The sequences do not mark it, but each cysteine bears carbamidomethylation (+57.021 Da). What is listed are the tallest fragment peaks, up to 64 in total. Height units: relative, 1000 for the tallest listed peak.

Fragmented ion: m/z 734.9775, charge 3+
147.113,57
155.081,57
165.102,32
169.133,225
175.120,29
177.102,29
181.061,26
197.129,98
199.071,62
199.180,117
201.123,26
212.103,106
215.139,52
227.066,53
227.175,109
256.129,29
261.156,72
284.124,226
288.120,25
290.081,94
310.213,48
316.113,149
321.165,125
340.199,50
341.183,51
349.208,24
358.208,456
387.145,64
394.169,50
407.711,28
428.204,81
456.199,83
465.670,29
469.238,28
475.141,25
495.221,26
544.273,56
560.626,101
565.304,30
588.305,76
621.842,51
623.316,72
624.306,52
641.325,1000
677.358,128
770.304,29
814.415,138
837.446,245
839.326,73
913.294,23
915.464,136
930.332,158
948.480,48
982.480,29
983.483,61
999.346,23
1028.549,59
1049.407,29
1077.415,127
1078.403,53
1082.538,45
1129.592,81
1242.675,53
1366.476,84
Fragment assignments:
147.113  y1 +K
261.156  y2 +N
358.208  y3 +P
544.273  y5 +GE
641.325  y6 +P
321.165  y6++
837.446  y8 +PV
456.199  b4
770.304  b7 +PCG
930.332  b8 +C
465.670  b8++
1366.476  b11 +FCE
340.199  y3-H2O
341.183  y3-NH3
469.238  y4-H2O
623.316  y6-H2O
948.480  y9-H2O
177.102  a2
428.204  a4
155.081  internal PG
169.133  internal PV-CO
197.129  internal PV
212.103  internal PN
284.124  internal PGE
290.081  internal CE
475.141  internal PCGC
495.221  internal PGEPN
Possible identities: {"GFNHPCGCFCEPVPGEPNK": "99%"}
Modified residues: only the fixed ones
Chemical formula: C94H135N27O29S3
Calculated monoisotopic mass: 2201.9081 Da
Precursor mass error: +1.2 ppm
Explained intensity: 61%
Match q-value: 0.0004
Organism: Equus caballus
Precursor neutral mass: 2201.911 Da

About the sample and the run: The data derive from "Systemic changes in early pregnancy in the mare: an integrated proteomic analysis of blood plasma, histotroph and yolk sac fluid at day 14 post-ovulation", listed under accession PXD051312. The biological material was derived from Equus caballus. The digest was prepared with trypsin. Fragmented by HCD.